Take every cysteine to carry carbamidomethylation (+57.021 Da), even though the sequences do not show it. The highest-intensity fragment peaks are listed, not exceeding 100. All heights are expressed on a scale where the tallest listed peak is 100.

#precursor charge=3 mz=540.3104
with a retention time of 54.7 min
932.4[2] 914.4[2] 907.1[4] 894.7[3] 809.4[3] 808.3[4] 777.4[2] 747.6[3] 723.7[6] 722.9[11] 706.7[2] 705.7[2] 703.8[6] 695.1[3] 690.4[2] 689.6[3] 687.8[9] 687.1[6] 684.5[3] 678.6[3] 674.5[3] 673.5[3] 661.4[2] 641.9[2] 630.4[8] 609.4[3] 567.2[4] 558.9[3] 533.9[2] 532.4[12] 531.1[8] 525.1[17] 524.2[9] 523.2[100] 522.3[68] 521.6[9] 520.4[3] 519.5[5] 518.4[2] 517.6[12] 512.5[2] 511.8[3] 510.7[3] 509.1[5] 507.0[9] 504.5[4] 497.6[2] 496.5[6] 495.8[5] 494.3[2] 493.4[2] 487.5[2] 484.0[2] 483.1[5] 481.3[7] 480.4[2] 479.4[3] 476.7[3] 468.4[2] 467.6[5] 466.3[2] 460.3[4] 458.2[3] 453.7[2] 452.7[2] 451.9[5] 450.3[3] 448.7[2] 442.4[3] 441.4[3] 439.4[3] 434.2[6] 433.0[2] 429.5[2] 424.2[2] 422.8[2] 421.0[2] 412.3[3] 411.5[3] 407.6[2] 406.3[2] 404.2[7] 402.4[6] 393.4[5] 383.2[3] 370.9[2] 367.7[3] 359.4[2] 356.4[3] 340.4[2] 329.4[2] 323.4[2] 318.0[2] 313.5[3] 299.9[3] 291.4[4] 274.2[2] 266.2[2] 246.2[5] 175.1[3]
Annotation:
b10-H2O 2+ 522.3
y9 2+ 525.1
b14 2+ 722.9
b13 2+ 687.8
b10 2+ 531.1
y2 246.2
y1 175.1
b7 684.5
Matches:
1) VLSAVTITEFAQLAR - 90%
Mods: none | Calculated monoisotopic mass: 1617.9090 Da | Backbone bonds with an ion: 5 of 14 | Organism: Trypanosoma brucei

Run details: The sample was obtained from Trypanosoma brucei. Conditions of this sample: material: bloodstream-form cells, affinity-purified protein complexes; extract: tandem affinity purification eluate. The digesting enzyme was trypsin. The spectra come from LTQ Orbitrap, and fragmentation was by CID. Fragment tolerance: 0.5 m/z.